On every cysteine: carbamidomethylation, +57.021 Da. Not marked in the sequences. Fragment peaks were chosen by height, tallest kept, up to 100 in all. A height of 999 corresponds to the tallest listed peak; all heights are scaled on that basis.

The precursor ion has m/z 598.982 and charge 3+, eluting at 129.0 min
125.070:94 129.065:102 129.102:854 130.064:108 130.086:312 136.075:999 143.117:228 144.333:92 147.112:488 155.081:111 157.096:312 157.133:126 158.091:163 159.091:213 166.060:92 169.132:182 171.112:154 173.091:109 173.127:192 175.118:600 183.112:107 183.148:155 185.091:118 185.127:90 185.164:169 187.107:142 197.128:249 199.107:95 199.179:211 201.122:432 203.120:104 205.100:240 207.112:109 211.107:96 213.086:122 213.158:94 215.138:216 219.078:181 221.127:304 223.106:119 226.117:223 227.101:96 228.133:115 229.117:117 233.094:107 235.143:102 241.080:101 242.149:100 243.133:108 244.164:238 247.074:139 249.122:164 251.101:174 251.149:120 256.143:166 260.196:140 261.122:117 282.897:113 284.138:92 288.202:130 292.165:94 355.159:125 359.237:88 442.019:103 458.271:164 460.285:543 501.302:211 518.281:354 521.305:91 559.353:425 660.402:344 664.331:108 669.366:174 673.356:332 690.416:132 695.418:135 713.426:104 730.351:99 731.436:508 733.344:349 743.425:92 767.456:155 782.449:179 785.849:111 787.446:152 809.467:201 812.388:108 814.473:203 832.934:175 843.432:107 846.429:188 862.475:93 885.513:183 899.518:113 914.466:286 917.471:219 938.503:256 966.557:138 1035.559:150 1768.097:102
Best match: KYSPQEIAM(+15.99)ATVTALR (confidence 90%)
Mods: oxidation on M9
Monoisotopic mass: 1793.9346 Da
Share of listed intensity explained: 27%
Bonds covered: 11 of 15
Organism: Sparus aurata
Assigned peaks: 136.08 is imm. Y; 158.09 is y1-NH3; 175.12 is y1; 288.20 is y2; 292.17 is b2; 355.16 is internal PQE; 359.24 is y3; 460.29 is y4; 559.35 is y5; 660.40 is y6; 713.43 is y7-H2O; 731.44 is y7; 733.34 is b6; 814.47 is y8-CH4SO; 846.43 is b7; 885.51 is y9-CH4SO; 917.47 is b8
Likely co-fragmented peptide: YPENFFLLR (2+, m/z 599.82): 261.12 is b2; 695.42 is y5; 809.47 is y6; 938.50 is y7; 1035.56 is y8

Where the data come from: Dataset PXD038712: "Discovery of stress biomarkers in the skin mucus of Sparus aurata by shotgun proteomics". Sample species: Sparus aurata. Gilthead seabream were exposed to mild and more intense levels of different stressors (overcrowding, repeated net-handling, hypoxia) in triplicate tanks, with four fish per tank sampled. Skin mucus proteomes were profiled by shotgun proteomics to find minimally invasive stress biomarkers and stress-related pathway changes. Conditions of this sample: material: skin mucus; treatment: repeated net-handling. Peptides were produced with trypsin as the protease. Analysis was carried out on Q Exactive.